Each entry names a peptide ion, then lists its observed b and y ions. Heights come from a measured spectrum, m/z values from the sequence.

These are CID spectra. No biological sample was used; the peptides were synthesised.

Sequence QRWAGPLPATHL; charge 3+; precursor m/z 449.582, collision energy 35
132.102: 10 y1
143.087: 2 b2²⁺
221.126: 2 y4²⁺
236.127: 1 b3²⁺
269.161: 10 y2
269.653: 286 y5²⁺
285.167: 3 b2
300.156: 12 b5²⁺
326.195: 8 y6²⁺
348.682: 83 b6²⁺
370.208: 54 y3
374.721: 106 y7²⁺
403.232: 72 y8²⁺
405.224: 999 b7²⁺
441.246: 168 y4
453.751: 1 b8²⁺
471.246: 11 b3
489.269: 4 b9²⁺
531.790: 2 y10²⁺
538.298: 807 y5
542.283: 17 b4
599.305: 76 b5
608.323: 86 b11²⁺
609.841: 27 y11²⁺
651.382: 29 y6
696.358: 2 b6
748.435: 19 y7
805.457: 6 y8
809.442: 89 b7

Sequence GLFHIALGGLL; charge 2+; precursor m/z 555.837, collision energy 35
171.113: 8 b2
245.186: 48 y2
284.666: 2 b5²⁺
302.207: 21 y3
318.181: 2 b3
320.184: 1 b6²⁺
359.229: 111 y4
433.748: 110 b9²⁺
455.240: 19 b4
470.784: 14 y9²⁺
472.313: 96 y5
490.290: 999 b10²⁺
527.326: 14 y10²⁺
543.350: 27 y6
568.324: 29 b5
639.361: 116 b6
656.434: 11 y7
752.445: 258 b7
793.493: 11 y8
809.467: 81 b8
866.488: 234 b9
940.561: 11 y9
979.572: 188 b10

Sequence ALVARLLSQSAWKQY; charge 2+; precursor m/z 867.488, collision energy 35
284.197: 2 b3
310.140: 31 y2
355.234: 2 b4
369.255: 1 b7²⁺
438.235: 113 y3
476.801: 4 b9²⁺
499.241: 4 y8²⁺
511.335: 67 b5
520.317: 15 b10²⁺
555.783: 7 y9²⁺
612.325: 10 y10²⁺
624.314: 92 y4
624.419: 92 b6
648.875: 63 b12²⁺
690.375: 8 y11²⁺
695.351: 34 y5
712.922: 36 b13²⁺
725.894: 38 y12²⁺
737.503: 250 b7
775.428: 28 y13²⁺
776.952: 999 b14²⁺
782.383: 73 y6
824.535: 90 b8
910.442: 15 y7
952.594: 213 b9
997.474: 120 y8
1039.626: 101 b10
1110.558: 439 y9
1110.663: 439 b11
1223.642: 16 y10
1296.742: 516 b12
1379.743: 7 y11
1424.837: 228 b13
1450.780: 8 y12
1549.849: 4 y13

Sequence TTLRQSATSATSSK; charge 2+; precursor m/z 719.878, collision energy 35
203.103: 5 b2
234.145: 204 y2
316.187: 13 b3
321.177: 380 y3
341.174: 5 y7²⁺
376.693: 10 y8²⁺
379.711: 11 b7²⁺
420.209: 22 y9²⁺
422.225: 468 y4
430.235: 31 b8²⁺
472.288: 213 b4
473.751: 68 b9²⁺
493.262: 215 y5
509.270: 78 b10²⁺
559.794: 115 b11²⁺
562.289: 117 y11²⁺
580.294: 405 y6
600.346: 147 b5
603.310: 31 b12²⁺
618.831: 240 y12²⁺
646.826: 53 b13²⁺
669.355: 157 y13²⁺
681.341: 458 y7
687.378: 453 b6
752.378: 209 y8
758.416: 429 b7
839.411: 240 y9
859.463: 508 b8
946.495: 353 b9
967.469: 212 y10
1017.532: 999 b10
1118.580: 811 b11
1123.570: 53 y11
1205.612: 657 b12
1236.654: 30 y12
1292.644: 472 b13
1337.702: 1 y13